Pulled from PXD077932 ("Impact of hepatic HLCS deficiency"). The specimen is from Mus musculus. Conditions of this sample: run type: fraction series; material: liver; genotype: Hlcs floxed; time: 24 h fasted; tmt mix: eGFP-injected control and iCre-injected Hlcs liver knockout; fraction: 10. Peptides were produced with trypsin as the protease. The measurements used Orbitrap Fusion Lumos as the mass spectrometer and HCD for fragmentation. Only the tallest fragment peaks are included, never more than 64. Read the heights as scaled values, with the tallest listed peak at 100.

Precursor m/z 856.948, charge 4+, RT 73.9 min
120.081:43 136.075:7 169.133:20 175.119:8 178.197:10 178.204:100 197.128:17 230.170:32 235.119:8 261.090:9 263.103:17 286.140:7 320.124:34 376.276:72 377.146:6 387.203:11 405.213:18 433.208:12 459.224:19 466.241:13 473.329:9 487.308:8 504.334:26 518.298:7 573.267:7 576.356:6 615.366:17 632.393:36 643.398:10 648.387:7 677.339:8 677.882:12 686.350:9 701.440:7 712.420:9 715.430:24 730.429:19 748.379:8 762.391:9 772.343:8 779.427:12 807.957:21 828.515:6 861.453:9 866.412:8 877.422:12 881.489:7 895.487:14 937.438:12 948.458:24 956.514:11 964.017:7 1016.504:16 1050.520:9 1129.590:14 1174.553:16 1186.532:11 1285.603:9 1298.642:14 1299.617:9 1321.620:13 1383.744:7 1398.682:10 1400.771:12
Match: [TMT6plex]-LSVNSVTAGDYSRPLHISTFINELDSGFR
Est. probability: 0.90
PTMs: a TMT 6/10/11-plex tag on the N-terminus; Molecular formula: C149[13C]4H239N40[15N]O48; Bond coverage: 9 of 28; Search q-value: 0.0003; Source protein: Translin (Tsn, Q62348); Residues: 154-182; Observed mass: 3423.763 Da
Peak labels:
y1 175.119
y4 466.241
y8 937.438
y9 1050.520
y11 1298.642
b4 643.398
b5 730.429
b15^2 895.487
b16^2 964.017
b5-H2O 712.420
imm. F 120.081
imm. Y 136.075
cleaved tag 230.170